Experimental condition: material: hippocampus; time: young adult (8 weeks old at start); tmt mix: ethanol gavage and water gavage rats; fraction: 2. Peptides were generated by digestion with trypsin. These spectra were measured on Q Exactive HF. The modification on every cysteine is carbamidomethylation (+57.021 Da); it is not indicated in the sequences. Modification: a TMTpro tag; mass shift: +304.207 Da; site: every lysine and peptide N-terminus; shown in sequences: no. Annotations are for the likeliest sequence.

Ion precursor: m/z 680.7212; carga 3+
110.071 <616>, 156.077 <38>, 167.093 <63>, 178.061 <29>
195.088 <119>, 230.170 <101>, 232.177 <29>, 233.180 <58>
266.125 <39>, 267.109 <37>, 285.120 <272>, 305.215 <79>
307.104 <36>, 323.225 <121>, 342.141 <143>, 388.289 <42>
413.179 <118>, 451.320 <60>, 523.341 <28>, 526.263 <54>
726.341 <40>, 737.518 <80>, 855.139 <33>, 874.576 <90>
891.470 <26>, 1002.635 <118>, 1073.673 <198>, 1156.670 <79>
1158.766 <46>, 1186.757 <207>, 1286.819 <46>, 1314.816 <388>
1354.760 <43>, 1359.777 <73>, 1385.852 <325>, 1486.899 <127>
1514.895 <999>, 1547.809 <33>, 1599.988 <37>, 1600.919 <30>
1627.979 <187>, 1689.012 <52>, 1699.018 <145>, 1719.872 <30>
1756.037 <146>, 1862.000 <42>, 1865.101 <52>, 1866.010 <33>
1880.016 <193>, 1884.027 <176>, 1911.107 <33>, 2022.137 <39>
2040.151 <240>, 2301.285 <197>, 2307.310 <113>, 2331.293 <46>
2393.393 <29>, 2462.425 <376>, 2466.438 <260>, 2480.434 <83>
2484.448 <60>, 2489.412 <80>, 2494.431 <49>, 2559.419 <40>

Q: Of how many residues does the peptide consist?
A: It has 13 residues.

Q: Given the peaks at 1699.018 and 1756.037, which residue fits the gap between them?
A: The difference is 57.019, which corresponds to glycine (G), residue mass 57.021.

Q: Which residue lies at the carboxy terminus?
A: The residue is glutamate (E).

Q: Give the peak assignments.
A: 110.071 is H immonium; 167.093 is internal-GH-CO; 195.088 is internal-GH; 266.125 is internal-HQ; 267.109 is y2-H2O; 285.120 is y2; 305.215 is cleaved tag; 342.141 is y3; 413.179 is y4; 526.263 is y5; 726.341 is y7; 737.518 is b1; 874.576 is b2; 1002.635 is b3; 1073.673 is b4; 1158.766 is a5; 1186.757 is b5; 1286.819 is a6; 1314.816 is b6; 1385.852 is b7; 1486.899 is a8; 1514.895 is b8; 1599.988 is a9; 1627.979 is b9; 1699.018 is b10; 1756.037 is b11; 2040.151 is p

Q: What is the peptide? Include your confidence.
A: KHQALQAEIAGHE
Match confidence: very high

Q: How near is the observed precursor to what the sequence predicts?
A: Calculated m/z: 680.7209; error: +0.4 ppm.